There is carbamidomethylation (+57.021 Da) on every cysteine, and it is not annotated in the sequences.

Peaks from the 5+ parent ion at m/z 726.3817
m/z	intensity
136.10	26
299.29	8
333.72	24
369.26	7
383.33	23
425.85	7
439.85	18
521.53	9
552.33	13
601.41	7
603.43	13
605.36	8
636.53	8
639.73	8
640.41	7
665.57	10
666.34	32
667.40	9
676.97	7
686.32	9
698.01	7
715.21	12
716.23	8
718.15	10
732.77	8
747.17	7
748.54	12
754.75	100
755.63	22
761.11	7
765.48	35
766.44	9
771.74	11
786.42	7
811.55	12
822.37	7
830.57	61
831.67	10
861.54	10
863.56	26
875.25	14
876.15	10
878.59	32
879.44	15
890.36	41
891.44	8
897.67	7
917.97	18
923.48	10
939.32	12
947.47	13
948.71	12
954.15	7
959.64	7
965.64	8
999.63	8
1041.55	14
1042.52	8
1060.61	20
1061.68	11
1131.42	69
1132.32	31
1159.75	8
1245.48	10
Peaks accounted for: 890.36 = y8; 947.47 = y9 +G; 1060.61 = y10 +L; 1159.75 = y11 +V; 875.25 = y16 2+; 939.32 = y17 2+ +K; 1131.42 = y21 2+; 754.75 = y21 3+; 830.57 = y24 3+ +GGI; 863.56 = y25 3+ +V; 666.34 = b6; 333.72 = b6 2+; 765.48 = b7 +V; 383.33 = b7 2+; 878.59 = b8 +L; 439.85 = b8 2+; 1041.55 = b9 +Y; 521.53 = b9 2+; 861.54 = b8-NH3; 136.10 = immonium Y; 667.40 = b6 iso1; 766.44 = b7 iso1; 879.44 = b8 iso1; 891.44 = y8 iso1; 1061.68 = y10 iso1
Best candidate: HSSPQEVLYVGGIPSTVKPQQVHVLGPTVSDESR
Certainty: high
Molecular formula: C159H255N45O52
Theoretical neutral mass: 3626.8693 Da
Error: +0.8 ppm
Explained intensity: 62%
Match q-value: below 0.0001
Neutral mass: 3626.872 Da
Order taken from the database: H1-E6, G11-I13, P14-V17, P19-H23, P27-R34

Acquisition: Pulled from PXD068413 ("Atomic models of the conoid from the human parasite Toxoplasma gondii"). The sample analysed here came from Toxoplasma gondii. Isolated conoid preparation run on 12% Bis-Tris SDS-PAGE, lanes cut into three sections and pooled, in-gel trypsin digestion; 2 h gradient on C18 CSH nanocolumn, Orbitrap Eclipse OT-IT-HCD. The protease used was trypsin. Measured on Orbitrap Eclipse. Fragments were measured at unit resolution, so match them within 0.5 m/z.